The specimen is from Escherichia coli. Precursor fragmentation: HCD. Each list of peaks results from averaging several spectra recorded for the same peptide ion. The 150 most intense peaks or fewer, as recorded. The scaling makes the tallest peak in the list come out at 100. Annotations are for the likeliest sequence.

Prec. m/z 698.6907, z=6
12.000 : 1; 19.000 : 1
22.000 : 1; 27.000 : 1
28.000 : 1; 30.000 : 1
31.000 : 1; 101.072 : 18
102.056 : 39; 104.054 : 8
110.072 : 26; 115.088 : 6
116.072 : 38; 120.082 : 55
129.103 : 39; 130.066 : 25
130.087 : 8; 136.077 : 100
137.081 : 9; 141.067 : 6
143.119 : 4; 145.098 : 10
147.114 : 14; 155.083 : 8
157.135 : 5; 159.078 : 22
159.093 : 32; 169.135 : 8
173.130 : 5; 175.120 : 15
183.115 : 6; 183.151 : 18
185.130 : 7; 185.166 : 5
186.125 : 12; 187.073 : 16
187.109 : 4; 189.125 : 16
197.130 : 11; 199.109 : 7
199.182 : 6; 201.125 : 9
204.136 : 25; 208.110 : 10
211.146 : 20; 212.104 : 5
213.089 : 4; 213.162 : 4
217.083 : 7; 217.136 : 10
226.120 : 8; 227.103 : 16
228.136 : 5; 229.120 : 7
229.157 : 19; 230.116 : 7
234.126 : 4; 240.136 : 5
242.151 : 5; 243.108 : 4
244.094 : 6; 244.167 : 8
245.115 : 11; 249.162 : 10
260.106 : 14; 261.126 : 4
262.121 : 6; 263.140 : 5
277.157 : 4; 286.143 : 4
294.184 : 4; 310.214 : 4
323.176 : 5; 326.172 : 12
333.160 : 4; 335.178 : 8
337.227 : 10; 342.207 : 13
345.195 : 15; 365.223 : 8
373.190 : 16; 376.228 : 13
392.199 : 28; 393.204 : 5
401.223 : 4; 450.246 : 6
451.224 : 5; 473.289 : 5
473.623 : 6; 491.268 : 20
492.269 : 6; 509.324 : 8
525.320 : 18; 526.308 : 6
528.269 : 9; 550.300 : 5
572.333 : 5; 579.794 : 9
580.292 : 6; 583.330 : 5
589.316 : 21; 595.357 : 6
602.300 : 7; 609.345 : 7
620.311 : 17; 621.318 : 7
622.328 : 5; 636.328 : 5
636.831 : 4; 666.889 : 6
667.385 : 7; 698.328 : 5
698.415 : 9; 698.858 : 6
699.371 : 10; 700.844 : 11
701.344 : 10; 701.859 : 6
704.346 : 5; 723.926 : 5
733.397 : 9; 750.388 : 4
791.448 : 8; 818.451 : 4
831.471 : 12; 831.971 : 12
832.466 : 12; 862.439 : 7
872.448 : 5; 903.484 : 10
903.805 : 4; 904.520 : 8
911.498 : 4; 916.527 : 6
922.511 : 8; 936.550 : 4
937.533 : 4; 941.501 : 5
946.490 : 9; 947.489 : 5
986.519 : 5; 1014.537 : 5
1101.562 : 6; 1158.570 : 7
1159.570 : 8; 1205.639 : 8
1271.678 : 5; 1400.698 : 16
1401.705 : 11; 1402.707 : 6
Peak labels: 147.114: y1 +K; 204.136: y2 +G; 335.178: y3 +M; 392.199: y4 +G; 491.268: y5 +V; 620.311: y6 +E; 733.397: y7 +L; 862.439: y8 +E; 226.120: b2 +QP; 129.103: y1-H2O; 130.087: y1-NH3; 186.125: y2-H2O; 187.109: y2-NH3; 602.300: y6-H2O; 208.110: b2-H2O; 451.224: b4-NH3; 666.889: b12-H2O^2+; 667.385: b12-NH3^2+; 723.926: b13-NH3^2+; 831.471: b15-H2O^2+; 101.072: a1; 286.143: internal EVG; 342.207: internal LEV; 450.246: internal HAIQ; 102.056: imm E; 104.054: imm M; 110.072: imm H; 159.093: imm W; 393.204: y4 isotope; 492.269: y5 isotope; 621.318: y6 isotope; 622.328: y6 2nd isotope; 831.971: b15-H2O^2+ isotope; 832.466: b15-H2O^2+ 2nd isotope
Match: QPLEVVRDKLTAITDWTAEN[+0.9840]VHHAIQATADELEVGMGK
Conf.: uncertain, 60%
Other candidates: another sequence or form (uncertain, 40%)